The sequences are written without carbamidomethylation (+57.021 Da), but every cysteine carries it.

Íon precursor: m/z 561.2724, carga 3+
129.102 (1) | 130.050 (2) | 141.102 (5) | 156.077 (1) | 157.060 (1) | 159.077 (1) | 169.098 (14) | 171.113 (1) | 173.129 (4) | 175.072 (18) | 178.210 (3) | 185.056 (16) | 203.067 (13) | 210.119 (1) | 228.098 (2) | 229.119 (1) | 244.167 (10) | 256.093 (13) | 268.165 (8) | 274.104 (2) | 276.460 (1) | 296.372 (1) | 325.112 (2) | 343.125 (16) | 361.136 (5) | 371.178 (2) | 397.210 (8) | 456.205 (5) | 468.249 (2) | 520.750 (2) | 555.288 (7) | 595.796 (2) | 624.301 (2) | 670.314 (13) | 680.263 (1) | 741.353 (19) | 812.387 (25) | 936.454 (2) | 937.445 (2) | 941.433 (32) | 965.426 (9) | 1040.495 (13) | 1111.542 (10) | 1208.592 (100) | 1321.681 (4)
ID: DSASIPAVEAADSSHPK (99%)
Modified residues: none | Chemical formula: C70H112N20O28 | Monoisotopic mass: 1680.7955 Da | Mass error: -0.1 ppm | Bonds covered: 13 of 16 | From protein: Zinc transporter ZIP1-like (LOC113498470, A0A7E5W109) | Taxon: Trichoplusia ni | Stretches of unproven order: D1-S2, S14-H15, P16-K17
Peak labels:
- 244.17: y2 +PK
- 468.25: y4 +SH
- 555.29: y5 +S
- 670.31: y6 +D
- 741.35: y7 +A
- 371.18: y7++
- 812.39: y8 +A
- 941.43: y9 +E
- 1040.50: y10 +V
- 520.75: y10++
- 1111.54: y11 +A
- 1208.59: y12 +P
- 1321.68: y13 +I
- 203.07: b2 +DS
- 274.10: b3 +A
- 361.14: b4 +S
- 129.10: y1-H2O
- 595.80: y12-H2O++
- 185.06: b2-H2O
- 256.09: b3-H2O
- 343.13: b4-H2O
- 456.21: b5-H2O
- 624.30: b7-H2O
- 175.07: a2
- 141.10: int PA-CO
- 159.08: int SA
- 169.10: int PA
- 171.11: int AV
- 229.12: int VE
- 268.17: int PAV
- 397.21: int PAVE

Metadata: Species in the dataset: Spodoptera frugiperda and Trichoplusia ni. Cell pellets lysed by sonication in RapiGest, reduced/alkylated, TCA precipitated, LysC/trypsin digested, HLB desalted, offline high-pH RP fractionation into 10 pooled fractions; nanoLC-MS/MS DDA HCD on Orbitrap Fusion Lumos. Protease used: trypsin. Where isotope peaks gave a fragment's charge, it was converted to its singly charged m/z.